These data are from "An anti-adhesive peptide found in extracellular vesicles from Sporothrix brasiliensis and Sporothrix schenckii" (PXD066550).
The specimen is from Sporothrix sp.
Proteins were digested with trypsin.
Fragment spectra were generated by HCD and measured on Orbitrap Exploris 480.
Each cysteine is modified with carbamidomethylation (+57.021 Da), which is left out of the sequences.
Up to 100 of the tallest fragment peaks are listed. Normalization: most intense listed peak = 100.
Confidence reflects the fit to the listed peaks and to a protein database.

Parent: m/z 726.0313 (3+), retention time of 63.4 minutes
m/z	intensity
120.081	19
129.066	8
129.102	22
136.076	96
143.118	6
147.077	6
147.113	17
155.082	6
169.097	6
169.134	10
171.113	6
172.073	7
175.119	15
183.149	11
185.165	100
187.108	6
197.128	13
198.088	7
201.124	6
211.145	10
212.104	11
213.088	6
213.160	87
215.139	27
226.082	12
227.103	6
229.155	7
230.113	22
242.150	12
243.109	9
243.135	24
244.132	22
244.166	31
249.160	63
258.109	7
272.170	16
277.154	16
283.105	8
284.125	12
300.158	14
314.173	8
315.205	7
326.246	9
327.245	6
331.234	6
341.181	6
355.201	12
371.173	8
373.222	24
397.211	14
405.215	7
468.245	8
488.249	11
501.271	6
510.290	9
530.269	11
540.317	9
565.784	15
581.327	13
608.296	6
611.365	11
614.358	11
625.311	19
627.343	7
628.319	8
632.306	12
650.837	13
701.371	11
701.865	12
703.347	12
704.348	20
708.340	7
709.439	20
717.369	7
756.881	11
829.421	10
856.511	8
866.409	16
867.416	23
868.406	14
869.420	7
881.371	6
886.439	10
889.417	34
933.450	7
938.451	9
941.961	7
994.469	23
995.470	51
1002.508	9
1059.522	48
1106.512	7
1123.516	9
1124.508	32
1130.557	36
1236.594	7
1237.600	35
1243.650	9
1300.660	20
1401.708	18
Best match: YLQNGAQTGLAGLYTHDTPR (confidence 0.99)
Modified residues: none
Calculated monoisotopic mass: 2175.0709 Da
Precursor error: +0.5 ppm
Share of listed intensity explained: 35%
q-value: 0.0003
Observed mass: 2175.072 Da
Order not fixed by the main ion series: Y1-L2, G5-Q7, Y14-T15
Matched peaks: 136.076 is immonium Y, 249.160 is a2, 1059.522 is y9, 1130.557 is y10, 889.417 is y7, 373.222 is y3, 1300.660 is y12, 625.311 is y5, 1401.708 is y13, 277.154 is b2, 272.170 is y2, 565.784 is y10++, 175.119 is y1, 650.837 is y12++, 242.150 is int. GLA, 530.269 is y9++, 488.249 is y4, 701.371 is y13++, 756.881 is y14-NH3++, 886.439 is y17++, 829.421 is y16++, 1243.650 is y11, 243.109 is int. NGA, 1002.508 is y8, 405.215 is b3, 941.961 is y18-NH3++, 708.340 is y6-H2O, 933.450 is b9